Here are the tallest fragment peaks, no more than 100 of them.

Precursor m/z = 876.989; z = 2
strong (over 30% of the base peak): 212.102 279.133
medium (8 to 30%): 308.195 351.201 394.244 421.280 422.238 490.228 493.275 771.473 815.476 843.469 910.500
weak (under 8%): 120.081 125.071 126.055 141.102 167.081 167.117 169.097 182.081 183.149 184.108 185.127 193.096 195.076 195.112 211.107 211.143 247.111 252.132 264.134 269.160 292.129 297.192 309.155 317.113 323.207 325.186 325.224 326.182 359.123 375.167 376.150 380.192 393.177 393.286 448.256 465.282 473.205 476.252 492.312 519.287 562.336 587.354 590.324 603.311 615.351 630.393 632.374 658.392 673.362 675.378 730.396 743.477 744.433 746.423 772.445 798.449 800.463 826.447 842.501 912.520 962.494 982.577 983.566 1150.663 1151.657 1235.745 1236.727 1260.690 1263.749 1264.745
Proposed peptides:
1. APPNLPPGVPPLLPNPY 0.99
Share of listed intensity explained: 74%
Measured neutral mass: 1751.963 Da
Order taken from the database: A1-P2, P3-N4, P7-V9, P10-L12
Labelled peaks: {"279.133": "y2+", "212.102": "int. PN", "843.469": "b9+", "422.238": "int. PPNL", "421.280": "int. PPLL", "490.228": "y4+", "351.201": "int. PPGV", "493.275": "b5+", "910.500": "y8+", "308.195": "int. LPP", "815.476": "a9+", "309.155": "int. PPN", "632.374": "int. PPLLPN", "465.282": "a5+", "184.108": "int. PN-CO", "393.177": "y3+", "826.447": "b9-NH3+", "169.097": "b2+", "211.143": "int. LP", "195.112": "int. PP", "325.186": "int. PNL", "380.192": "b4+", "1264.745": "b13+ M+1", "141.102": "a2+", "1263.749": "b13+", "473.205": "y4-NH3+", "376.150": "y3-NH3+", "603.311": "y5+", "590.324": "b6+", "252.132": "int. PPG", "448.256": "int. PPGVP", "1151.657": "b12+ M+1", "183.149": "int. LP-CO", "562.336": "a6+", "1150.663": "b12+", "167.117": "int. PP-CO", "1235.745": "a13+", "476.252": "b5-NH3+", "182.081": "y1+", "1260.690": "y12+", "375.167": "y3-H2O+"}

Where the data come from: Species: Homo sapiens. Precursor fragmentation: HCD.